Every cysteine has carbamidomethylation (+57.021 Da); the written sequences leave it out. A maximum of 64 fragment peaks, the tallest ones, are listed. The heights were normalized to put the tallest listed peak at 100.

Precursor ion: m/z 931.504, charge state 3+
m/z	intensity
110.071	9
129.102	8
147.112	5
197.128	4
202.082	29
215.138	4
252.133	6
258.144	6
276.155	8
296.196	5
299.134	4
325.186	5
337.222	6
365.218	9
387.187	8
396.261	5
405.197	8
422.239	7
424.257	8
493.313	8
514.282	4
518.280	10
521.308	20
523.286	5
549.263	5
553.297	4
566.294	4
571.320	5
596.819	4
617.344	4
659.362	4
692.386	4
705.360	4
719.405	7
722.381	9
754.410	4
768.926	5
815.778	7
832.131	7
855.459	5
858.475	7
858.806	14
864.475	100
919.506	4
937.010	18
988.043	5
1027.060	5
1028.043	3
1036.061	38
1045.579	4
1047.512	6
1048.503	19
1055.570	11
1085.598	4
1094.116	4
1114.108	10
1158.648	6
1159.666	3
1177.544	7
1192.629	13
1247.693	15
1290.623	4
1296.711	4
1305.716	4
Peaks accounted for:
110.071,immonium H
129.102,y1-H2O
147.112,y1
197.128,internal VP
202.082,b2
215.138,internal TL
252.133,internal PPG
258.144,y2-H2O
276.155,y2
299.134,b3
325.186,internal PGLG
365.218,internal PPGL
387.187,y3-H2O
405.197,y3
422.239,internal PPGLG
424.257,internal PGLGV
518.280,y4
521.308,internal PPGLGV
549.263,b6-NH3
566.294,b6
596.819,y10++
617.344,y5
705.360,b8-NH3
722.381,b8
754.410,y6
832.131,y23+++
855.459,y7
864.475,y24+++
937.010,y16++
1027.060,y18-H2O++
1036.061,y18++
1055.570,y9
1085.598,y19++
1114.108,y20++
1192.629,y10
1247.693,y23++
1305.716,y11
Peptide candidates:
#1 SNPPGLGVPTPQTLQLHSLTHVIEEK [almost certain, 99%]
Bonds covered: 16 of 25
Organism: Homo sapiens
Observed mass: 2791.490 Da
Order not fixed by the main ion series: S1-N2, P4-L6, P9-T10, P11-Q15, S18-L19

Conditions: The sample analysed here came from Homo sapiens. Recorded for this sample: material: ejaculated spermatozoa. Proteins were digested with trypsin. For these spectra the fragmentation method was HCD.